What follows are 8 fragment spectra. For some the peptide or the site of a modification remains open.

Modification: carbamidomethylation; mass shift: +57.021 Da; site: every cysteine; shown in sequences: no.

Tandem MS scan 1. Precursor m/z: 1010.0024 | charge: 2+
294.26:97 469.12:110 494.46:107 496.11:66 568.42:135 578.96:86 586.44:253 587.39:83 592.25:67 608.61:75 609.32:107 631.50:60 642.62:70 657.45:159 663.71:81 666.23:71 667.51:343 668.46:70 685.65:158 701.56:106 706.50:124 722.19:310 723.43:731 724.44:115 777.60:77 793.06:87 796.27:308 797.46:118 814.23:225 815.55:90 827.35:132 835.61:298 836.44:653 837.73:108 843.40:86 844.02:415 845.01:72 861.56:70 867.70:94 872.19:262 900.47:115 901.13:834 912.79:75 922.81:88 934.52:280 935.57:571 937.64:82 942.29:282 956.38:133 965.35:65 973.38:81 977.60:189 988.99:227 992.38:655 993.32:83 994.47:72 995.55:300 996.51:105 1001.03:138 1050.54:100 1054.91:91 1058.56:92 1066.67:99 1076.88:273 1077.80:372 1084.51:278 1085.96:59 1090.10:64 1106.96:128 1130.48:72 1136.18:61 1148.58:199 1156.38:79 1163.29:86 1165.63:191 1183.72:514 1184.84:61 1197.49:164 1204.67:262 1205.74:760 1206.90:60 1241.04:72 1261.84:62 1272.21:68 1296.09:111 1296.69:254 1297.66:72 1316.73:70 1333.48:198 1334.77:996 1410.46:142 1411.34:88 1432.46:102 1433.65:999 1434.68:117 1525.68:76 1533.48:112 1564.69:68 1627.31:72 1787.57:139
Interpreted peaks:
m/z 494.46: y4
m/z 568.42: b7-H2O
m/z 586.44: b7
m/z 587.39: b7 13C
m/z 592.25: y5-NH3
m/z 609.32: y5
m/z 657.45: a8
m/z 667.51: b8-H2O
m/z 668.46: b8-H2O 13C
m/z 723.43: y6
m/z 724.44: y6 13C
m/z 836.44: y7
m/z 844.02: y17++
m/z 901.13: y19++
m/z 935.57: y8
m/z 995.55: b12-H2O
m/z 996.51: b12-H2O 13C
m/z 1001.03: precursor-H2O++
m/z 1066.67: b13-H2O
m/z 1077.80: y10
m/z 1084.51: b13
m/z 1148.58: y11
m/z 1165.63: b14-H2O
m/z 1183.72: b14
m/z 1184.84: b14 13C
m/z 1205.74: y12
m/z 1206.90: y12 13C
m/z 1296.69: b15
m/z 1297.66: b15 13C
m/z 1316.73: y13-H2O
m/z 1334.77: y13
m/z 1433.65: y14
m/z 1434.68: y14 13C
Rank 1: FAGGPGVVEGAAAVINN(deam)FDGR (confidence 85%); FAGGPGVVEGAAAVIN(deam)NFDGR (confidence 15%)
Same sequence; the site is what is uncertain.
Neutral mass: 2017.990 Da

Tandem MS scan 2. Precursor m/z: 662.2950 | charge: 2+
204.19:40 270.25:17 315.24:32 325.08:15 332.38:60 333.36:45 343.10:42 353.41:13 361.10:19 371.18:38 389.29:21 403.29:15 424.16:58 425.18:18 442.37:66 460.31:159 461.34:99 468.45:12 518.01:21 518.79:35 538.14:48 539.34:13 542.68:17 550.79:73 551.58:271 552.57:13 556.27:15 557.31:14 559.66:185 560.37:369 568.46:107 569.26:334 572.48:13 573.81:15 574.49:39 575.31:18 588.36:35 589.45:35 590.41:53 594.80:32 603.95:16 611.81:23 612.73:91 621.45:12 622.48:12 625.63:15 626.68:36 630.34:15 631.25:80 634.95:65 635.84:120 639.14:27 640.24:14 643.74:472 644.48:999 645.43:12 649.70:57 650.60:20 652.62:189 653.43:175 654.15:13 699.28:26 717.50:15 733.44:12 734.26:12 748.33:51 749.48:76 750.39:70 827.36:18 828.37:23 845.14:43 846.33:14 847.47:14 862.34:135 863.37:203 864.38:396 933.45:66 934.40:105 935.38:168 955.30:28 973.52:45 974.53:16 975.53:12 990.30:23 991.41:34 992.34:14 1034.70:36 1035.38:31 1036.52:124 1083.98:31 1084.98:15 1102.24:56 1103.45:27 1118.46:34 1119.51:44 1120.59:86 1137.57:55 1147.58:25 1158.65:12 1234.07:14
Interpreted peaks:
m/z 204.19: y2
m/z 315.24: y3-H2O
m/z 371.18: b4-H2O
m/z 389.29: b4
m/z 442.37: b5-H2O
m/z 460.31: b5
m/z 461.34: y5
m/z 518.79: y10++
m/z 560.37: y11-H2O++
m/z 569.26: y11++
m/z 574.49: b6
m/z 575.31: b6 13C
m/z 590.41: y6
m/z 612.73: y12++
m/z 863.37: b8
m/z 864.38: y8
m/z 935.38: y9
m/z 973.52: b10-H2O
m/z 991.41: b10
m/z 992.34: b10 13C
m/z 1036.52: y10
m/z 1119.51: y11-H2O
m/z 1120.59: b11
m/z 1137.57: y11
Rank 1: VSTTANCQ(deam)GAQ(deam)GK (confidence 99%)
Neutral mass: 1322.575 Da

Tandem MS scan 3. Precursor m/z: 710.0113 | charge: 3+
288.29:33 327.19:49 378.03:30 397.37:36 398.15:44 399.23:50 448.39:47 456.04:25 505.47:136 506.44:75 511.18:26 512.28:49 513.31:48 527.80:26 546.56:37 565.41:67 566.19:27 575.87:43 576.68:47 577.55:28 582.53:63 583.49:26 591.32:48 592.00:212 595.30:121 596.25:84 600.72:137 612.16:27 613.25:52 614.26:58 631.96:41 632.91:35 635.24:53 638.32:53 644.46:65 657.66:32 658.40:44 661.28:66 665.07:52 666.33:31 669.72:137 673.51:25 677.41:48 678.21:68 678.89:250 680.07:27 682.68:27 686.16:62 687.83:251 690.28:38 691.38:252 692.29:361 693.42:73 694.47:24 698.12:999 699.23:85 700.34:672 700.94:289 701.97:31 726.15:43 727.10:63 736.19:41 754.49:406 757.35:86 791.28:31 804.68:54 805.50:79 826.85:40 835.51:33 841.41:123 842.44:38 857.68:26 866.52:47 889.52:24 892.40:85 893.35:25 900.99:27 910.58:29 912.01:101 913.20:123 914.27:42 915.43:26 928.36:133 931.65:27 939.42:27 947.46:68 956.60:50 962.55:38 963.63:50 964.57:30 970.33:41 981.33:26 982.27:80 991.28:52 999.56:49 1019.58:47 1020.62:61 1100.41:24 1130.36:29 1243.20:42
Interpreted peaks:
m/z 592.00: b12-H2O++
m/z 600.72: b12++
m/z 678.89: b14-H2O++
m/z 687.83: b14++
m/z 754.49: y6
m/z 757.35: b7
m/z 841.41: y7
m/z 842.44: y7 13C
m/z 928.36: y8
m/z 999.56: y9
Rank 1: SQ(deam)NQAQVGTLTASSPPYSYK (confidence 40%); SQN(deam)QAQVGTLTASSPPYSYK (confidence 20%); SQNQ(deam)AQVGTLTASSPPYSYK (confidence 15%); SQNQAQ(deam)VGTLTASSPPYSYK (confidence 15%)
Same sequence; the site is what is uncertain.
Neutral mass: 2127.012 Da

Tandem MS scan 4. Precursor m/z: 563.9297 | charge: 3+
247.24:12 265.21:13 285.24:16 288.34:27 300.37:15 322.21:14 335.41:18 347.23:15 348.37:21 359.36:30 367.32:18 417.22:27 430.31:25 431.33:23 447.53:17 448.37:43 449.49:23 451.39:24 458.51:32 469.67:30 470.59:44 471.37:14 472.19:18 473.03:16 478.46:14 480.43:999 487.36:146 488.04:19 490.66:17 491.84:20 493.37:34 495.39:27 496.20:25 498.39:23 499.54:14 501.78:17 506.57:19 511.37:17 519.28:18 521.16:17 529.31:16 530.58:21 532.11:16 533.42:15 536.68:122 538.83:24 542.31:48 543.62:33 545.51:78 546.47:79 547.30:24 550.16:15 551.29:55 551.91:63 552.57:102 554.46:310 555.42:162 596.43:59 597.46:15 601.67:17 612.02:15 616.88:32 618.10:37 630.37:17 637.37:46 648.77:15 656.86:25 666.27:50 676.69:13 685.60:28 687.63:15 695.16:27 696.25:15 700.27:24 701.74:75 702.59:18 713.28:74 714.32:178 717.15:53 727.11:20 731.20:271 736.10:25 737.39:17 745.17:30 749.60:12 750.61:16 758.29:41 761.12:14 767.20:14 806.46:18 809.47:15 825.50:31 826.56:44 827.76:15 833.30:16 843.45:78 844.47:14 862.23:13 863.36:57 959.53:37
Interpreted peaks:
m/z 359.36: y3
m/z 417.22: b4
m/z 480.43: y8++
m/z 536.68: b10++ or y9++
m/z 637.37: y11++
m/z 714.32: b7-NH3
m/z 731.20: b7
m/z 959.53: y8
Rank 1: GE(me)SESNIPEDCVAIR (confidence 50%); GESE(me)SNIPEDCVAIR (confidence 40%)
Same sequence; the site is what is uncertain.
Neutral mass: 1688.767 Da

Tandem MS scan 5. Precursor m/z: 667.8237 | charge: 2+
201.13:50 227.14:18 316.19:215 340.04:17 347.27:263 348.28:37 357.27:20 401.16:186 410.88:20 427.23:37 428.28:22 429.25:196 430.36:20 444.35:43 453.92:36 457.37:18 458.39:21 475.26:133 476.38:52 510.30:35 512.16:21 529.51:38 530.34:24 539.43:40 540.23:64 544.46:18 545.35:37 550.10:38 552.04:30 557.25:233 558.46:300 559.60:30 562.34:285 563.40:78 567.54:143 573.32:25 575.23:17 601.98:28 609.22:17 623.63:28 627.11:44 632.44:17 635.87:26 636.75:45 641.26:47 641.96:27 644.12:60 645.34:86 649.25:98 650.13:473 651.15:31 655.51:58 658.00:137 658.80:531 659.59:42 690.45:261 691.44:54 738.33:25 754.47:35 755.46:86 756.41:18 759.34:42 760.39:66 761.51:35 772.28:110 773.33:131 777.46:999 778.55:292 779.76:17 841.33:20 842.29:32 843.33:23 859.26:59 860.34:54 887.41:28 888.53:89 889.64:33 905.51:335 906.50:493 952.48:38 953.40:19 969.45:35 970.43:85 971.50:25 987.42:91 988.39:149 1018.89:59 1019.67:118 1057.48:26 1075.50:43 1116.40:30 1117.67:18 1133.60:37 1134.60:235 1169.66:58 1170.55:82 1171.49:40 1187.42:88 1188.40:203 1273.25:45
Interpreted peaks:
m/z 201.13: b2
m/z 316.19: b3
m/z 347.27: y3
m/z 401.16: a4
m/z 429.25: b4
m/z 430.36: b4 13C
m/z 457.37: y4-H2O
m/z 458.39: y4-NH3
m/z 475.26: y4
m/z 476.38: y4 13C
m/z 510.30: y9++
m/z 540.23: b5-H2O
m/z 545.35: y5-NH3
m/z 558.46: b5
m/z 559.60: b5 13C
m/z 562.34: y5
m/z 563.40: y5 13C
m/z 645.34: b6
m/z 658.80: precursor-H2O++
m/z 690.45: y6
m/z 691.44: y6 13C
m/z 755.46: b7-H2O
m/z 759.34: y7-H2O
m/z 760.39: y7-NH3
m/z 761.51: y7-NH3 13C
m/z 773.33: b7
m/z 777.46: y7
m/z 778.55: y7 13C
m/z 842.29: b8-H2O
m/z 888.53: y8-H2O
m/z 889.64: y8-H2O 13C
m/z 906.50: y8
m/z 970.43: b9-H2O
m/z 988.39: b9
m/z 1019.67: y9
m/z 1057.48: b10-H2O
m/z 1075.50: b10
m/z 1134.60: y10
m/z 1170.55: b11-H2O
Rank 1: AEDLQ(deam)SQSQSLK (confidence 65%); AEDLQSQ(deam)SQSLK (confidence 30%)
Same sequence; the site is what is uncertain.
Neutral mass: 1333.633 Da

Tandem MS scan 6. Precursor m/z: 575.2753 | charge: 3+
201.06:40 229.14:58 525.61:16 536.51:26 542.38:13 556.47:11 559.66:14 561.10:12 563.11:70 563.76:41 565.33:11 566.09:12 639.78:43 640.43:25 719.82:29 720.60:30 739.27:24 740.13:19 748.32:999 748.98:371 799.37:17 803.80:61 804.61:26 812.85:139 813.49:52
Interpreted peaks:
m/z 201.06: a2
m/z 229.14: b2
m/z 639.78: y11++
m/z 719.82: y12++
m/z 748.32: y13++
m/z 799.37: y7
m/z 803.80: y14-H2O++
m/z 812.85: y14++
Rank 1: VEGCN(deam)NIHFSGFTLK (confidence 65%); VEGCNN(deam)IHFSGFTLK (confidence 30%)
Same sequence; the site is what is uncertain.
Neutral mass: 1722.804 Da

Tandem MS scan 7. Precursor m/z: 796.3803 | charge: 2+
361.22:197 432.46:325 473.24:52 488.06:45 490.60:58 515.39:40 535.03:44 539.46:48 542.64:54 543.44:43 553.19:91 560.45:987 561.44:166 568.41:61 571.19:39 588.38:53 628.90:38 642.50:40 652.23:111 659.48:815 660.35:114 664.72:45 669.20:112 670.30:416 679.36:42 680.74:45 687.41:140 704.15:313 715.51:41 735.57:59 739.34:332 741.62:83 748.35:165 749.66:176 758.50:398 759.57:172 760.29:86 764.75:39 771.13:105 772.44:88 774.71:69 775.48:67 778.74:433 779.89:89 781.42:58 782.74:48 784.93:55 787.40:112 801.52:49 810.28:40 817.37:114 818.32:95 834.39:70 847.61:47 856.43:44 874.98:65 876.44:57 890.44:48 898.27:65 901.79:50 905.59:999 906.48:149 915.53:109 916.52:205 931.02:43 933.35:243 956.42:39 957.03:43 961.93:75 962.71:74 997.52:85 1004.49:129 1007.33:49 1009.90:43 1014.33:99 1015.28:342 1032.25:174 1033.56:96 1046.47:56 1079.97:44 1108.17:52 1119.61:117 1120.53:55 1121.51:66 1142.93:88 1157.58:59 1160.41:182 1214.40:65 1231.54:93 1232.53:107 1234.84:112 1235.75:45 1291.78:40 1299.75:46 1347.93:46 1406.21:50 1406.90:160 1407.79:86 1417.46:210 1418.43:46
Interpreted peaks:
m/z 361.22: y2
m/z 432.46: y3
m/z 473.24: b5
m/z 560.45: y4 or y9++
m/z 571.19: b6-NH3
m/z 588.38: b6
m/z 659.48: y5
m/z 660.35: y5 13C
m/z 669.20: b7-H2O
m/z 670.30: b7-NH3
m/z 687.41: b7
m/z 704.15: y12++
m/z 739.34: y13++
m/z 758.50: y6
m/z 759.57: y6 13C
m/z 787.40: precursor-H2O++
m/z 817.37: b8-NH3
m/z 834.39: b8
m/z 905.59: y7
m/z 906.48: y7 13C
m/z 915.53: b9-H2O
m/z 916.52: b9-NH3
m/z 933.35: b9
m/z 1004.49: y8
m/z 1119.61: y9
m/z 1120.53: y9 13C
m/z 1160.41: b11
m/z 1231.54: b12
m/z 1234.84: y10
m/z 1235.75: y10 13C
m/z 1291.78: y11
m/z 1406.90: y12
m/z 1407.79: y12 13C
Rank 1: NAN(deam)GDDVFVVQAWR (confidence 95%)
Neutral mass: 1590.746 Da

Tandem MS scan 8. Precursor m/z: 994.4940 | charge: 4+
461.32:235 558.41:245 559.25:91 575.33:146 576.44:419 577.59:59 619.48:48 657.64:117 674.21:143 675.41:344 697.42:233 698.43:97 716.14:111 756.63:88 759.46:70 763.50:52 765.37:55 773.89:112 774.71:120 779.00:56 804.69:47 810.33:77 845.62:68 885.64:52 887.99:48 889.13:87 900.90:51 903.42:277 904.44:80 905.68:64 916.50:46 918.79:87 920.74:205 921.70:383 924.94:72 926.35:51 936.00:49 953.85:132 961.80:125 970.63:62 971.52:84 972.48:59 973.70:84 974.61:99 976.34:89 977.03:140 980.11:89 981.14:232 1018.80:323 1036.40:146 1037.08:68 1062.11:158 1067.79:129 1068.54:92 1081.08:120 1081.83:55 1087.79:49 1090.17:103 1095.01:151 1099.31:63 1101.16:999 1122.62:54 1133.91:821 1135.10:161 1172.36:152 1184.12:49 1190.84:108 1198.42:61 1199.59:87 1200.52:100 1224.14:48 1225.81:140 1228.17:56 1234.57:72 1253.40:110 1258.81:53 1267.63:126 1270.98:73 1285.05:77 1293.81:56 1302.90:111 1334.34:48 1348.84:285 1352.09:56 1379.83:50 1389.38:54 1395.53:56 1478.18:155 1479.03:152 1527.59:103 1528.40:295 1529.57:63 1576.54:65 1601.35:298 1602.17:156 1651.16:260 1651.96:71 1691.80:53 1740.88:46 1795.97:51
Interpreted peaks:
m/z 461.32: y4
m/z 558.41: y5-H2O
m/z 559.25: y5-H2O 13C
m/z 576.44: y5
m/z 577.59: y5 13C
m/z 675.41: y6
m/z 697.42: b6
m/z 698.43: b6 13C
m/z 774.71: y7
m/z 921.70: y8
m/z 1081.08: b21-H2O++
m/z 1090.17: b21++
m/z 1184.12: b23++
m/z 1199.59: b10
m/z 1225.81: b24-H2O++
m/z 1234.57: b24++
m/z 1258.81: y26++
m/z 1348.84: b26++
m/z 1478.18: b29++
m/z 1601.35: b31++
m/z 1651.16: b32++
Rank 1: LKNDILPLEYPYGTASTTGGSTSTVEGSDVFVVN(deam)GQTR (confidence 85%)
Neutral mass: 3973.947 Da

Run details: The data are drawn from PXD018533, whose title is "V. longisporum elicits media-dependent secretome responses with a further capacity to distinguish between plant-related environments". Derived from Verticillium longisporum. Digestion enzyme: trypsin. MS2 spectra: CID, acquired on LTQ Orbitrap Velos. Fragment tolerance: 0.5 m/z.